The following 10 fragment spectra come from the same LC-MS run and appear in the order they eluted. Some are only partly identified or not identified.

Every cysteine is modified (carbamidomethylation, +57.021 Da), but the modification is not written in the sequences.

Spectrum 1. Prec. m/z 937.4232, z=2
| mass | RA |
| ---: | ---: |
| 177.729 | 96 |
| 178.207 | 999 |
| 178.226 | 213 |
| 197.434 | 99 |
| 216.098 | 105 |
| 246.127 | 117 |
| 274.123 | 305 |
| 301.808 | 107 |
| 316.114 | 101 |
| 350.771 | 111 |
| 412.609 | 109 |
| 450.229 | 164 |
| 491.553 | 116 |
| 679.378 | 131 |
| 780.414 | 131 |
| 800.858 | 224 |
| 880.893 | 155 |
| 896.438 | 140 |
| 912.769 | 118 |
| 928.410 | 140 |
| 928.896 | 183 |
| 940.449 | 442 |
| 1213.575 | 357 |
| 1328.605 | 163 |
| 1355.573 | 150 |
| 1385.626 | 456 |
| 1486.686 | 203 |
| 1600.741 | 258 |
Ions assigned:
ion	m/z
y4	450.229
y6	679.378
y7	780.414
y8	940.449
y11	1213.575
y12	1328.605
y13	1385.626
y14	1486.686
y15	1600.741
y15^2	800.858
y16^2	880.893
b2	274.123
a2	246.127
precursor-H2O^2	928.410
precursor-NH3^2	928.896
NT internal	216.098
Candidate peptides:
1. LCNTGDSSVCTTKTSSR	99%
Elemental formula: C71H124N24O31S2
Precursor mass error: +0.7 ppm
Cleavages seen: 10 of 16

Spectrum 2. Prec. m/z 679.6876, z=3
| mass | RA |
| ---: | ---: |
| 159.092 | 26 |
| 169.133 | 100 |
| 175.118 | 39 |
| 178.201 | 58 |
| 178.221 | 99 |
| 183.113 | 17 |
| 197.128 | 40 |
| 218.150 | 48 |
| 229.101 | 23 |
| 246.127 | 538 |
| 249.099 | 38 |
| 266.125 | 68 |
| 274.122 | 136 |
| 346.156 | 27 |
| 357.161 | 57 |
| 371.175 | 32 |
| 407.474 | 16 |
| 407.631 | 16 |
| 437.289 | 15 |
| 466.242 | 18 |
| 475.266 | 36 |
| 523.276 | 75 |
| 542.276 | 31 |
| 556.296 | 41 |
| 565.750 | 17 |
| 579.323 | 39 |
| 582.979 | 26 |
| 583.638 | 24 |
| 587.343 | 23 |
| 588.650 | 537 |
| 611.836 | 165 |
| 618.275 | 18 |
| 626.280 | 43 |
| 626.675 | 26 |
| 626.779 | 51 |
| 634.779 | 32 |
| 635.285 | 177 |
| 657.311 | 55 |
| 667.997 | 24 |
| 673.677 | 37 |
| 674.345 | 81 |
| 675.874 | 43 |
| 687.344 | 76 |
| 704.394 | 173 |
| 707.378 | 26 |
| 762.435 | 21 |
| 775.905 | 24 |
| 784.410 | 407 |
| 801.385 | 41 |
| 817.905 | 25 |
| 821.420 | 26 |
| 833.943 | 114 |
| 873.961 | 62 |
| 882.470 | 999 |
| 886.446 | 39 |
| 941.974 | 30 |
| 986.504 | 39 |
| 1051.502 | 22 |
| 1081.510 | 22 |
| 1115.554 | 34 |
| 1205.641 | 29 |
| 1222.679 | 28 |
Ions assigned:
ion	m/z
y1	175.118
y4	587.343
y10^2	611.836
y12^2	704.394
y13^2	784.410
y14^2	833.943
y14^3	556.296
y15^2	882.470
y15^3	588.650
b2	274.122
b3	371.175
y10-NH3	1205.641
y15-NH3^2	873.961
a2	246.127
precursor-H2O^3	673.677
PV-CO internal	169.133
PV internal	197.128
CGK internal	346.156
PVC internal	357.161
PVCGK internal	542.276
Candidate peptides:
1. CLPVCGKPVNPVEQRQR	99%
Elemental formula: C85H145N29O25S2
Precursor mass error: +0.1 ppm
Cleavages seen: 7 of 16
Species: Macaca mulatta
Likely also present: HQTVLQNTEGKNPDAWAK (3+), giving y2 218.150, b2 266.125, b4 466.242, y4 475.266, b5 579.323, y6 687.344, y7 801.385, y9 986.504, y10 1115.554

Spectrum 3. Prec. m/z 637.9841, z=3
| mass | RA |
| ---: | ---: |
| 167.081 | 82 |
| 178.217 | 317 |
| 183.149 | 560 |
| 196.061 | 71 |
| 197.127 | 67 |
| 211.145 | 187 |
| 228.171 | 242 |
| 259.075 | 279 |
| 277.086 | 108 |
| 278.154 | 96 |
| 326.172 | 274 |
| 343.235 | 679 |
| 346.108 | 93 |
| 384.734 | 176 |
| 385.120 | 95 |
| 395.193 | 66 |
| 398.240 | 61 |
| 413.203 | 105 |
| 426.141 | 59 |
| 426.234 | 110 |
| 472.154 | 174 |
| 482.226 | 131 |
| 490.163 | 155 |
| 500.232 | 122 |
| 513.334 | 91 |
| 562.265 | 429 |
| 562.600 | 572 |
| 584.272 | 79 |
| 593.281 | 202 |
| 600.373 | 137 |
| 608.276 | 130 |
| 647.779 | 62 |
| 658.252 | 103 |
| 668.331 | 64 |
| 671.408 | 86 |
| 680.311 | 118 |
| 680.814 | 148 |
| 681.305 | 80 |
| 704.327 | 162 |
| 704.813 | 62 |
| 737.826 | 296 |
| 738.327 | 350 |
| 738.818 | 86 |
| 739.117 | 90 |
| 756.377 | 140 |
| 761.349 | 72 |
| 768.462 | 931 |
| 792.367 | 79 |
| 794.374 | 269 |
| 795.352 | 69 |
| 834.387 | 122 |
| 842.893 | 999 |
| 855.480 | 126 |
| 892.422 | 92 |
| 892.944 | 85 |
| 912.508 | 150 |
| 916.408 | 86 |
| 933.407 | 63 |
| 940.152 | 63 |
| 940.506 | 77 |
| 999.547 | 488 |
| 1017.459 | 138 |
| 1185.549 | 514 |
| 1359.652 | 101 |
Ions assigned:
ion	m/z
y2	278.154
y6	756.377
y7	916.408
y8	1017.459
y10	1185.549
y10^2	593.281
y12^2	680.311
y13^2	737.826
y14^2	794.374
y15^2	842.893
y15^3	562.265
y16^2	892.422
b2	228.171
b13^2	704.327
b14^2	761.349
y8-H2O^2	500.232
y10-H2O^2	584.272
y15-NH3^2	834.387
b2-NH3	211.145
PLD internal	326.172
PLDS internal	413.203
y15^3 isotope	562.600
y12^2 isotope	680.814
y13^2 isotope	738.327
Candidate peptides:
1. KVPLDSSPATCHNNLMK	99%
Elemental formula: C80H134N24O26S2
Precursor mass error: -2.0 ppm
Cleavages seen: 12 of 16
Species: Macaca mulatta

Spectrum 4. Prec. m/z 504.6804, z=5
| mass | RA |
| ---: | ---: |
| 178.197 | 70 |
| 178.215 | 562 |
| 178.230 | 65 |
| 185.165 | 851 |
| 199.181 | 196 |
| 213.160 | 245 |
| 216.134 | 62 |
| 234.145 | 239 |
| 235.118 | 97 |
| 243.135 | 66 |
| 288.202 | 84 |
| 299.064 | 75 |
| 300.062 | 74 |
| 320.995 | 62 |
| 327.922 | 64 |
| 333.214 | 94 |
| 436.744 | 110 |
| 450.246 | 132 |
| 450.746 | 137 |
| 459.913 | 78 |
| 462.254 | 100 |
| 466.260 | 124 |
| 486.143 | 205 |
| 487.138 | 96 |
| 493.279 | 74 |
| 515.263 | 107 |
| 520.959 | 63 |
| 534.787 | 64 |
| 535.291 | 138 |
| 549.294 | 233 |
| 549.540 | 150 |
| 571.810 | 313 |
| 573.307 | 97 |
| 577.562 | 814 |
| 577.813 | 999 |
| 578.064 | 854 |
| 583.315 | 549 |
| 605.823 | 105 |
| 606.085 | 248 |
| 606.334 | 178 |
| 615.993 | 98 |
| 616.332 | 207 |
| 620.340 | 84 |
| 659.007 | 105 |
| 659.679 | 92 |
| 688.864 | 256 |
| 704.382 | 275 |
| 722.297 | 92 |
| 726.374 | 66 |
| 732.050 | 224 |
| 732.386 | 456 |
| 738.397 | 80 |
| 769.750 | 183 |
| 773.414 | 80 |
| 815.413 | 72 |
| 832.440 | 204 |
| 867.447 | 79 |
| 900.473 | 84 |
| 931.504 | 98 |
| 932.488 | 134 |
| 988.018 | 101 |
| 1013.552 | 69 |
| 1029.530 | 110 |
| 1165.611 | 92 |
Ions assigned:
ion	m/z
y2	234.145
y3	333.214
y4	462.254
y6	704.382
y7	832.440
y8	931.504
y8^2	466.260
y9^2	534.787
y10	1165.611
y10^2	583.315
y19^3	732.050
y20^3	769.750
b2	213.160
y2-H2O	216.134
y7-NH3	815.413
a2	185.165
y19^3 isotope	732.386
Candidate peptides:
1. VILGAHREVHLEPHVQEIEVSK	90%
Elemental formula: C112H183N33O33
Precursor mass error: +0.0 ppm
Cleavages seen: 10 of 21
Species: Macaca mulatta

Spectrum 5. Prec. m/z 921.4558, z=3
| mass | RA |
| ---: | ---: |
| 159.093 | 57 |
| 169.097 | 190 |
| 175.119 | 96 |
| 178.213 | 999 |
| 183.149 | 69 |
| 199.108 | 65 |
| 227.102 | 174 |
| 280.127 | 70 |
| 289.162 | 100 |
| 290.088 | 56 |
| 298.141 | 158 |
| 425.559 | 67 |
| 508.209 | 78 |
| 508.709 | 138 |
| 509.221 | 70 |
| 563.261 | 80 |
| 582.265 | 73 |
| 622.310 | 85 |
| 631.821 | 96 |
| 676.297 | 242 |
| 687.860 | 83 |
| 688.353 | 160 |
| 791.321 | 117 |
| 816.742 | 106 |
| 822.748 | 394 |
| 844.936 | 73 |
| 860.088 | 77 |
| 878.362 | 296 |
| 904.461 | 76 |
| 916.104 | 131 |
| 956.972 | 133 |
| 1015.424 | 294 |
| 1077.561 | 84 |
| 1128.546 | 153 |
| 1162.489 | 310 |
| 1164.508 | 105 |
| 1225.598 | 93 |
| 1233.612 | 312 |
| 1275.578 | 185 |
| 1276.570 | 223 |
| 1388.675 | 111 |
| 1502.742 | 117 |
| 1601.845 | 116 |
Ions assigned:
ion	m/z
y1	175.119
y2	289.162
y6	676.297
y7	791.321
y8	878.362
y9	1015.424
y9^2	508.209
y10	1162.489
y11	1275.578
y12	1388.675
b2	169.097
b3	298.141
b6	622.310
b13^2	687.860
b3-H2O	280.127
Candidate peptides:
1. APEPINTQSHSVLILFHSDNSGENR	99%
Elemental formula: C118H184N36O41
Precursor mass error: +1.3 ppm
Cleavages seen: 12 of 24

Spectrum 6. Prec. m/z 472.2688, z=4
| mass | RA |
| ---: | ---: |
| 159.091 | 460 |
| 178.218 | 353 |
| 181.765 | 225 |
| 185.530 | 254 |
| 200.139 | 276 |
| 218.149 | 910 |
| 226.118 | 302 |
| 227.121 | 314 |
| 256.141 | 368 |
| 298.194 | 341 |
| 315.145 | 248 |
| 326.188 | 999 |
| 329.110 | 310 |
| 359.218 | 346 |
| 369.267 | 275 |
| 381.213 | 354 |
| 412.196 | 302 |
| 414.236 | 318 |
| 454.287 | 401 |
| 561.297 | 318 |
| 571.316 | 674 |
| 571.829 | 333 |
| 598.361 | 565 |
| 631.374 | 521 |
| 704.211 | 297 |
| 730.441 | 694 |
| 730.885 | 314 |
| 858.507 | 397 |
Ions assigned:
ion	m/z
y2	218.149
y6	631.374
y7	730.441
y8	858.507
y10^2	571.316
y10^3	381.213
y13^2	730.885
b6	598.361
y2-H2O	200.139
WQ internal	315.145
PWQ internal	412.196
KLGD internal	414.236
W immonium	159.091
Candidate peptides:
1. LAKLGDFPWQVGIKDAK	90%
Elemental formula: C89H140N22O23
Precursor mass error: -0.0 ppm
Cleavages seen: 7 of 16

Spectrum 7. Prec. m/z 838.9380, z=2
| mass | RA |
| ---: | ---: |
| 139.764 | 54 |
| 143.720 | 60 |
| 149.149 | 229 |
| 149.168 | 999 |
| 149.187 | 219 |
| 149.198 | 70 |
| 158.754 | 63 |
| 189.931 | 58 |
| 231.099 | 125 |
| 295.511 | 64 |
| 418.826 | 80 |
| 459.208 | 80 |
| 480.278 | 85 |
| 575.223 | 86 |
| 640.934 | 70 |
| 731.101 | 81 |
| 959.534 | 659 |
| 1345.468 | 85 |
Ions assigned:
ion	m/z
y8	959.534
y8^2	480.278
b2	231.099
b4	459.208
Candidate peptides:
1. TELDMKPQGLELFR	60%

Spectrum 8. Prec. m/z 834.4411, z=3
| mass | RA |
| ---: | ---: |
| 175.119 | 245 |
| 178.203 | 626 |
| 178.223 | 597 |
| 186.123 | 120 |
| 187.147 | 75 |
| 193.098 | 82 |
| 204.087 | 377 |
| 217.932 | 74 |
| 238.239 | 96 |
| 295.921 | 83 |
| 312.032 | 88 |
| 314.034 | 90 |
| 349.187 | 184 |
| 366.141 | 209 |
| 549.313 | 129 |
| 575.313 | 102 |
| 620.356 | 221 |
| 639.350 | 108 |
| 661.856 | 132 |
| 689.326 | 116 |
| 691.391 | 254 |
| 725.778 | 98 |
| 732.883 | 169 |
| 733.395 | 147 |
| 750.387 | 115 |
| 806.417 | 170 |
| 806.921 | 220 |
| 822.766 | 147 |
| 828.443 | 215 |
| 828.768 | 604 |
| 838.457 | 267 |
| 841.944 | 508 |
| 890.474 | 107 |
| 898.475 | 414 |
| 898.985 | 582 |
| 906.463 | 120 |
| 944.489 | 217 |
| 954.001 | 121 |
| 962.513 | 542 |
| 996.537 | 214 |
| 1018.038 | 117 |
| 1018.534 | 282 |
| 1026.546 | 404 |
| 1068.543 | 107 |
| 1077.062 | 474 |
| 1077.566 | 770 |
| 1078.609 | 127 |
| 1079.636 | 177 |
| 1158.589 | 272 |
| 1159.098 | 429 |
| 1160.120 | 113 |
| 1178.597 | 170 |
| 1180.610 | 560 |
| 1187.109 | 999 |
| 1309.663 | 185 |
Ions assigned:
ion	m/z
y1	175.119
y4	549.313
y5	620.356
y6	691.391
y7	838.457
y9	996.537
y11	1180.610
y13^2	732.883
y14^2	806.417
y15^2	841.944
y16^2	898.475
y17^2	962.513
y18^2	1026.546
y19^2	1077.062
y20^2	1158.589
y21^2	1187.109
b2	186.123
b3	349.187
b8	890.474
y17-NH3^2	954.001
y18-NH3^2	1018.038
y19-NH3^2	1068.543
y21-NH3^2	1178.597
b6-NH3	689.326
precursor-H2O^3	828.443
precursor-NH3^3	828.768
y14^2 isotope	806.921
y19^2 isotope	1077.566
y20^2 isotope	1159.098
Candidate peptides:
1. KGYTQQLAFRQPSSAFAAFLNR	99%
Elemental formula: C114H173N33O31
Precursor mass error: +1.6 ppm
Cleavages seen: 16 of 21

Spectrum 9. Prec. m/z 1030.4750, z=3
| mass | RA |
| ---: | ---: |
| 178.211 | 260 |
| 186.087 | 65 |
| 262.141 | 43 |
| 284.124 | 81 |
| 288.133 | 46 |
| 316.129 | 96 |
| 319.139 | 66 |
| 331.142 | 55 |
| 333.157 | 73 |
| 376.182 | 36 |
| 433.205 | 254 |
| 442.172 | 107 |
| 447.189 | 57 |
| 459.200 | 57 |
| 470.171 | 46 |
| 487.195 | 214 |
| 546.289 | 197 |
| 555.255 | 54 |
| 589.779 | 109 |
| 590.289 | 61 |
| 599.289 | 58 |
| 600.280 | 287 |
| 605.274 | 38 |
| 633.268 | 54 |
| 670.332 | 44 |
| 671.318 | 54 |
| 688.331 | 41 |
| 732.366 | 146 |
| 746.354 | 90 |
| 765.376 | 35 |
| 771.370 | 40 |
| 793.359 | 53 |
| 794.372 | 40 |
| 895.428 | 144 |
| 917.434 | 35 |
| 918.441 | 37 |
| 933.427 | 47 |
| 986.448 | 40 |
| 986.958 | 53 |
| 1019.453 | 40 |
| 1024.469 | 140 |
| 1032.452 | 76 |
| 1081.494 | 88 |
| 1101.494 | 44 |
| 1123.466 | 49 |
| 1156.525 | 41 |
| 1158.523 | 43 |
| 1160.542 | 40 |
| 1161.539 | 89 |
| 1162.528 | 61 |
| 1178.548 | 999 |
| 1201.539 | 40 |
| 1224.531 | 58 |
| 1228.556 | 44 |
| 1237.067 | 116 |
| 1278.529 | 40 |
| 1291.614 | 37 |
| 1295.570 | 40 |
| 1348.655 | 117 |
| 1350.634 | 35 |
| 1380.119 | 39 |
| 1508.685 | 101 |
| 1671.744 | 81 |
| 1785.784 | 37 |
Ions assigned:
ion	m/z
y2	262.141
y3	376.182
y4	433.205
y5	546.289
y6	732.366
y7	895.428
y8	1024.469
y9	1081.494
y10	1178.548
y10^2	589.779
y11	1291.614
y12	1348.655
y13	1508.685
y14	1671.744
y15	1785.784
y21^2	1201.539
y22^2	1237.067
y24^2	1350.634
b2	186.087
b3	333.157
b7	688.331
y10-H2O	1160.542
y22-NH3^2	1228.556
b3-NH3	316.129
b5-NH3	487.195
b6-H2O	599.289
b6-NH3	600.280
b7-H2O	670.332
b7-NH3	671.318
b8-H2O	771.370
b11-H2O	1101.494
b12-H2O	1158.523
PGE internal	284.124
FGN internal	319.139
CGL internal	331.142
PGEY internal	447.189
PGEYW internal	633.268
PGEYWL internal	746.354
Candidate peptides:
1. QGFGNIATNTDGKNYCGLPGEYWLGNDK	99%
Elemental formula: C135H197N37O45S
Precursor mass error: +1.5 ppm
Cleavages seen: 19 of 27

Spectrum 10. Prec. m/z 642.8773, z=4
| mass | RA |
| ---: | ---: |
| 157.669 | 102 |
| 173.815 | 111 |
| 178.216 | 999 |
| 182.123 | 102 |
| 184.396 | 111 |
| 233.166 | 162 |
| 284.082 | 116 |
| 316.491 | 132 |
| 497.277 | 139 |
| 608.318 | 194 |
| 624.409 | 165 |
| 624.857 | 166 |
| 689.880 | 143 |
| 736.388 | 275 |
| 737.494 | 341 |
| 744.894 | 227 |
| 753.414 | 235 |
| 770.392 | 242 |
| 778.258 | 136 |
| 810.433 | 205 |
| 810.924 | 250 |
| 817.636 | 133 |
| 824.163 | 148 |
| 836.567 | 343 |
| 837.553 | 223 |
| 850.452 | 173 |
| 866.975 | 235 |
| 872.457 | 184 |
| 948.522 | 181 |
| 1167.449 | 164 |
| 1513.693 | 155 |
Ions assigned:
ion	m/z
y5	608.318
y6	736.388
y8	948.522
y11^2	624.857
y13^2	753.414
y14^2	810.433
y15^2	866.975
b6	624.409
b7	737.494
b8	836.567
y13-NH3^2	744.894
Candidate peptides:
1. ITKPALLVLNQETAKVIQSAFQR	90%
Elemental formula: C116H198N32O33
Precursor mass error: +0.1 ppm
Cleavages seen: 9 of 22

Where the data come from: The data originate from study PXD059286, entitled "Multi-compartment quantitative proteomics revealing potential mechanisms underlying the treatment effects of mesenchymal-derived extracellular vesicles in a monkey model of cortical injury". Biological source: Macaca mulatta. Sample conditions: material: depleted plasma; health: cortical injury of primary motor cortex; time: 14 days after injury (before second infusion). enzyme=trypsin. Run on Orbitrap Fusion Lumos, fragmented with HCD.